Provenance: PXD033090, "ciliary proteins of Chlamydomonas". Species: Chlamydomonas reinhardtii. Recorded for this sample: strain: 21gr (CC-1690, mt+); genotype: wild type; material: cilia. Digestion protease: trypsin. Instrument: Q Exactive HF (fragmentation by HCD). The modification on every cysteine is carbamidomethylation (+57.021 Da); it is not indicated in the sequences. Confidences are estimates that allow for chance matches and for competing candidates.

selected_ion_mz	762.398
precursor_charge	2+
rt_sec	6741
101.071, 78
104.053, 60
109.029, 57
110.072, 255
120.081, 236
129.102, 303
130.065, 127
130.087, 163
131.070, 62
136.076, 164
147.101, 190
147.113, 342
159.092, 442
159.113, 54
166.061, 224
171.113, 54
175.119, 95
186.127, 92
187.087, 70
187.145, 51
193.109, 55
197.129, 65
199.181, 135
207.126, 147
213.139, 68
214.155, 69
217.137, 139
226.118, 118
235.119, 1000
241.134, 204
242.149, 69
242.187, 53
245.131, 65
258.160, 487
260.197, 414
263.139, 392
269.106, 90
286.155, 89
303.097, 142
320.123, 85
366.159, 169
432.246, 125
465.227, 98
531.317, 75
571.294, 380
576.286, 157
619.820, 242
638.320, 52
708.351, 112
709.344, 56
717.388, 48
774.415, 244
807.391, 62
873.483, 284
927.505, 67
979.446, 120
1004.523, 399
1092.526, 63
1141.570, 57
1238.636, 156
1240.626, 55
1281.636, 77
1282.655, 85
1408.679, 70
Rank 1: WVPHMVGWVGDLK (99%)
PTMs: none | Elemental formula: C73H106N18O16S | Calculated mass: 1522.7755 Da | Matched intensity: 60% | Protein: PAS domain-containing protein (CHLRE_08g362100v5, A0A2K3DGM5) | Organism: Chlamydomonas reinhardtii | Observed mass: 1522.781 Da | Order not shown by the fragments: W1-V2, G10-D11
Annotation: immonium M 104.053 | immonium H 110.072 | y1-18 129.102 | y1-17 130.087 | y1 147.113 | immonium W 159.092 | internal-VP 197.129 | internal-PH-28 207.126 | internal-PH 235.119 | y2-18 242.187 | a2 258.160 | y2 260.197 | internal-HM 269.106 | b2 286.155 | internal-PHM 366.159 | y4 432.246 | internal-VPHM 465.227 | y5 531.317 | y10^2+ 571.294 | y11^2+ 619.820 | y6 717.388 | y7 774.415 | b7 807.391 | y8 873.483 | y9 1004.523 | y11 1238.636